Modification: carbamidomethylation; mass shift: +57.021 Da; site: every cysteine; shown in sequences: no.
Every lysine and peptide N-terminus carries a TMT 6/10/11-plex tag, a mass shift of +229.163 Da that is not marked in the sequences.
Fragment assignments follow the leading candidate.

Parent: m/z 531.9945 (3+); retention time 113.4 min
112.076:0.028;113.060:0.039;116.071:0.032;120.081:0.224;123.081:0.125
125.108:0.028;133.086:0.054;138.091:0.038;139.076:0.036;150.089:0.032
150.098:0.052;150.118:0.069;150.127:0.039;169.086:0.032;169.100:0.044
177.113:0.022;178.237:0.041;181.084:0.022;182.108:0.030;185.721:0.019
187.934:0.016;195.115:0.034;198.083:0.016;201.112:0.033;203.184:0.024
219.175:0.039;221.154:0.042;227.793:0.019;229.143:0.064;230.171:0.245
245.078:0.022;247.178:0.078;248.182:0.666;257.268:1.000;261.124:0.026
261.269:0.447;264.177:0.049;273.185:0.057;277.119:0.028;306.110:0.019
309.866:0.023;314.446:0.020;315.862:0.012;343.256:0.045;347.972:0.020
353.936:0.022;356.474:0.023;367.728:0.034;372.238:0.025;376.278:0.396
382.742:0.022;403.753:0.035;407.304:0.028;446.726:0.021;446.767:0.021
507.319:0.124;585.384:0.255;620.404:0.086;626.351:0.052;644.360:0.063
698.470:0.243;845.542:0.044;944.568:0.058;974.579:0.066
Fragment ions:
  376.278 y1
  507.319 y2
  620.404 y3
  343.256 b1
  585.384 b3
  698.470 b4
  845.542 b5
  974.579 b6
  120.081 immonium F
  230.171 intact tag
Leading candidate: LLEIFELMK (99%)
Chemical formula: C70[13C]8H130N12[15N]2O18S | Calculated monoisotopic mass: 1592.9617 Da | Error: -0.0 ppm | Source protein: Probable RNA methyltransferase YabB (yabB, P37543) | Residues: 177-185 | Organism: Bacillus subtilis | Precursor neutral mass: 1592.962 Da | Order taken from the database: L2-E3

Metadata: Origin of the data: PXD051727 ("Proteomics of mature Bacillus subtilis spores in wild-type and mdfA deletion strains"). Sample from Bacillus subtilis PY79. Conditions of this sample: strain: PY79; material: mature spores; extract: high pH reversed-phase peptide fraction; fraction: 7. The enzyme used for digestion was trypsin. Instrument of acquisition: Orbitrap Fusion.